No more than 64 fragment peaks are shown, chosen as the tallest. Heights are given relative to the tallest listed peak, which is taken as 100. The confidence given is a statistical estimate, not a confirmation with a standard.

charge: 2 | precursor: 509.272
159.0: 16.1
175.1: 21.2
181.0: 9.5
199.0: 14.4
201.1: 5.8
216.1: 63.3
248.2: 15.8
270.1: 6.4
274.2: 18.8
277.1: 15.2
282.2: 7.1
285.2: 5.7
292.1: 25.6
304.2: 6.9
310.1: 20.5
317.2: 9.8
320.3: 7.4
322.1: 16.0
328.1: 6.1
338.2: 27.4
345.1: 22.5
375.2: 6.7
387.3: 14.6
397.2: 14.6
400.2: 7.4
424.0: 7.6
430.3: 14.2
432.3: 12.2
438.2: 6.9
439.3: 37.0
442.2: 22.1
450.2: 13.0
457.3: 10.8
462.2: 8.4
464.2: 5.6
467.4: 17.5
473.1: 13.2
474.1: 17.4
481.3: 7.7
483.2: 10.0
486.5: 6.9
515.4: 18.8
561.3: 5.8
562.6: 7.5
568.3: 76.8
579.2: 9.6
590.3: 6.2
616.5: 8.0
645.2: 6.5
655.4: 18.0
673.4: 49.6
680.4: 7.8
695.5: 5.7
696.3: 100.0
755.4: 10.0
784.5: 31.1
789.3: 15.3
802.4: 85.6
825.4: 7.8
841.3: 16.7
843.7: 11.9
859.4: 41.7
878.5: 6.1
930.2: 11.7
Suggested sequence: SQEGTQLVR
Conf.: very strong, 99%
Other possibilities: none in contention
PTMs: none; Monoisotopic mass: 1016.5251 Da; Bonds covered: 7 of 8; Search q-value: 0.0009; Protein match: Eukaryotic peptide chain release factor subunit 1 (CGC20_32520, A0A3Q8IQ17); Organism: Leishmania donovani; Precursor neutral mass: 1016.529 Da; Order taken from the database: S1-Q2
Annotated peaks: y1 at 175.1, y2 at 274.2, y3 at 387.3, y4 at 515.4, y5 at 616.5, y6 at 673.4, y7 at 802.4, b2 at 216.1, b3 at 345.1, y6-H2O at 655.4, b2-NH3 at 199.0, b3-NH3 at 328.1, b8-H2O at 825.4, a3 at 317.2

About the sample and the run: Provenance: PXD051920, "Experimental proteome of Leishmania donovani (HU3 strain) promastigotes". Source organism: Leishmania donovani. Sample details: strain: HU3; material: promastigote cells; time: mid-logarithmic growth phase; medium: RPMI with 10% fetal bovine serum and hemin. Enzymatic digestion was performed using trypsin. Tandem mass spectra were obtained on LTQ Orbitrap Velos. MS2 resolution: low (0.5 m/z tolerance).